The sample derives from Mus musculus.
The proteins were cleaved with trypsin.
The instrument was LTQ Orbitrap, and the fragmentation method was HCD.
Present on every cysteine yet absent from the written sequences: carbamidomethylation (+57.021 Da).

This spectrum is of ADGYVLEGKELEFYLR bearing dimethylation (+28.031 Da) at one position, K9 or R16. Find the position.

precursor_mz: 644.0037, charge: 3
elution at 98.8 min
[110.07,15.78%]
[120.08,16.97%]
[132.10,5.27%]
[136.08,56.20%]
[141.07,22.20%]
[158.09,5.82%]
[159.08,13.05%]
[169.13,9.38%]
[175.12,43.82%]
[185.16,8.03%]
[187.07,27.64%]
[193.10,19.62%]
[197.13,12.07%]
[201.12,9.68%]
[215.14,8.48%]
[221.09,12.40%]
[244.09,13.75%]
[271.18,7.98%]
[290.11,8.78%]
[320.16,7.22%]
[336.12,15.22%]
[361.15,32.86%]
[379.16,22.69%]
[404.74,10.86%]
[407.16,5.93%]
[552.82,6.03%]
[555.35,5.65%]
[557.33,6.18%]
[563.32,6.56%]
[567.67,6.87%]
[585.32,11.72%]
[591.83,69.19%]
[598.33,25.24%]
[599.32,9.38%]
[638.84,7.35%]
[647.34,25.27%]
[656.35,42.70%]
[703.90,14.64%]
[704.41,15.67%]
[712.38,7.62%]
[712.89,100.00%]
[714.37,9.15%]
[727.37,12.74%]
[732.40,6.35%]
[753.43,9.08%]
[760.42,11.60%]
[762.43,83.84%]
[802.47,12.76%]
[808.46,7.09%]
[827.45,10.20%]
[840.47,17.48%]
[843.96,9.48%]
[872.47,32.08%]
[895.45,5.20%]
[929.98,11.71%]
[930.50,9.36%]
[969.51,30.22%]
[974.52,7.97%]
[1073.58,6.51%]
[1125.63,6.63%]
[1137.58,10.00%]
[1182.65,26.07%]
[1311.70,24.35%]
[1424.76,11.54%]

Placement on K9 fits y1 at 175.12, y4 at 598.33 and y7 at 969.51; placement on R16 does not. The modification is assigned to K9: ADGYVLEGK(me2)ELEFYLR.

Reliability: very likely
Fragment assignments:
* 175.12 = y1
* 598.33 = y4
* 727.37 = y5
* 840.47 = y6
* 969.51 = y7
* 1125.63 = y8
* 563.32 = y8++
* 1182.65 = y9
* 591.83 = y9++
* 1311.70 = y10
* 656.35 = y10++
* 1424.76 = y11
* 712.89 = y11++
* 762.43 = y12++
* 843.96 = y13++
* 872.47 = y14++
* 929.98 = y15++
* 187.07 = b2
* 244.09 = b3
* 407.16 = b4
* 158.09 = y1-NH3
* 271.18 = y2-NH3
* 647.34 = y10-H2O++
* 753.43 = y12-H2O++
* 159.08 = a2
* 379.16 = a4
* 193.10 = int GY-CO
* 221.09 = int GY
* 320.16 = int GYV
* 336.12 = int DGY
* 120.08 = Imm-F
* 136.08 = Imm-Y